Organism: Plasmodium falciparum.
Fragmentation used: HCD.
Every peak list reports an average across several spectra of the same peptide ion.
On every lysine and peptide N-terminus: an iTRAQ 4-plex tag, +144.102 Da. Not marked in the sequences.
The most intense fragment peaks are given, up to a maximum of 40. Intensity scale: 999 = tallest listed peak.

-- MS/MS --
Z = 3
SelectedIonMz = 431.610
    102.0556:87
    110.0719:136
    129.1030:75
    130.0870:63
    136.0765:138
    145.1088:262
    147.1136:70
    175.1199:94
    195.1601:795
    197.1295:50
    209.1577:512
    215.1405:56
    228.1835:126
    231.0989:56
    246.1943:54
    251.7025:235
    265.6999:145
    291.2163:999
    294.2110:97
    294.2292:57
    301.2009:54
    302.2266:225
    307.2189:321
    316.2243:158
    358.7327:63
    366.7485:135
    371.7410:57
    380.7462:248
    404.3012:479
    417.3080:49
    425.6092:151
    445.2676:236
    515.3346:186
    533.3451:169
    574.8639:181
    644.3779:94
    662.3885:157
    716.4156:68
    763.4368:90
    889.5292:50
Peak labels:
102.0556 → imm(E)
145.1088 → cleaved tag
197.1295 → internal LT-H2O
209.1577 → b1^2+
215.1405 → internal LT
231.0989 → internal TE
265.6999 → b2^2+
291.2163 → y1
307.2189 → b3-H2O^2+
316.2243 → b3^2+
371.7410 → b4-H2O^2+
380.7462 → b4^2+
404.3012 → y2
417.3080 → b1
425.6092 → p-H2O^3+
445.2676 → b5^2+
515.3346 → y3-H2O
533.3451 → y3
644.3779 → y4-H2O
662.3885 → y4
763.4368 → y5
889.5292 → b5
What it could be:
1. KLTEEIK: 0.99
Mods: only the fixed ones | Bonds covered: 6 of 6 | Protein match: Merozoite surface protein 1 (MSP1, Q8I0U8)